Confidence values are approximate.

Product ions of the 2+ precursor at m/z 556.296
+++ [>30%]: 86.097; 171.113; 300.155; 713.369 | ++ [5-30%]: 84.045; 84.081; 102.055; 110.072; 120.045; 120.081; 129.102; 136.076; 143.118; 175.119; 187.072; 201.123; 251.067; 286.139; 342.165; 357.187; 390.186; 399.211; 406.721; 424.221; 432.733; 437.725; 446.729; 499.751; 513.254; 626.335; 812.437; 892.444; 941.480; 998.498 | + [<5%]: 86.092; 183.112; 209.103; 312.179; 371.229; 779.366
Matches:
* LGEVSLNSHR	0.99
Chemical formula: C46H78N16O16
Calculated monoisotopic mass: 1110.5782 Da
Explained intensity: 76%
Bond coverage: 9 of 9
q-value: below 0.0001
Organism: Myxococcus xanthus
Fragment ions: 86.097 [imm(L/I)], 713.369 [y6], 300.155 [b3], 171.113 [b2], 102.055 [imm(E)], 812.437 [y7], 513.254 [y4], 175.119 [y1], 998.498 [y9], 187.072 [internal GE], 110.072 [imm(H)], 626.335 [y5], 201.123 [internal SL], 406.721 [y7²⁺], 499.751 [y9²⁺], 286.139 [internal GEV], 84.045 [imm(E-H2O)], 399.211 [y3], 143.118 [a2], 357.187 [y6²⁺], 941.480 [y8], 312.179 [y2], 183.112 [internal SL-H2O]

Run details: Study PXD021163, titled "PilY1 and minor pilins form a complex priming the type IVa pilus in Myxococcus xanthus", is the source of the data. The specimen is from Myxococcus xanthus DK 1622. The sample was digested using trypsin. Instrument for these spectra: Q Exactive.